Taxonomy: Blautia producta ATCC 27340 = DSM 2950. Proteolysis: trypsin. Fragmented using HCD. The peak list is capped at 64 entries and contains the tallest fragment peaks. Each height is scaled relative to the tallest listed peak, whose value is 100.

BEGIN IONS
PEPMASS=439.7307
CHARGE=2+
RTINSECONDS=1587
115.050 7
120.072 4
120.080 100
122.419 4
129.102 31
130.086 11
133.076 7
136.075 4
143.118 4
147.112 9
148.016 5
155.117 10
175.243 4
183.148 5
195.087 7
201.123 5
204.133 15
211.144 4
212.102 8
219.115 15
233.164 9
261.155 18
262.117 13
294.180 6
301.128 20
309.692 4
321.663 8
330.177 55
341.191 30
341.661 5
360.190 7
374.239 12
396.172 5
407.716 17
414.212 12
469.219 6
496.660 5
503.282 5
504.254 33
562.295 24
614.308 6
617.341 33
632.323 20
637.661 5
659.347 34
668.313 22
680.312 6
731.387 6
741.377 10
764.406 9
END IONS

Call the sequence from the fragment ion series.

The precursor m/z of 439.7307 at charge 2+ translates to a neutral mass of 877.447 Da.

y-ion ladder, read starting at the C-terminus, from H2O plus a proton (19.018):
y1 147.112: +128.094 = K
y2 204.133: +57.021 = G
y3 341.191: +137.058 = H
y4 504.254: +163.063 = Y
y5 617.341: +113.087 = L/I
y6 764.406: +147.065 = F
From the last y ion to the intact peptide (MH+): 114.05 = tentatively N, or G + G

b series (read from the N-terminus; start 1.007, a proton):
b? 115.050: +114.043 = tentatively N, or G + G
b? 262.117: +147.067 = F

These steps get as far as {114.043}FLYHGK, leaving the gaps open. Each L may be isoleucine.

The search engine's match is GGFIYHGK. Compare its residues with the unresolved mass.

GG accounts for the 114.043 gap (calc. 114.043).
The peptide's calculated mass is 877.445 Da.

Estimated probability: 99%
Labelled peaks:
| m/z | ion |
|---|---|
| 147.112 | y1 |
| 204.133 | y2 |
| 341.191 | y3 |
| 504.254 | y4 |
| 617.341 | y5 |
| 764.406 | y6 |
| 115.050 | b2 |
| 262.117 | b3 |
| 129.102 | y1-H2O |
| 130.086 | y1-NH3 |
| 414.212 | IYH internal |
| 120.080 | immonium F |
| 136.075 | immonium Y |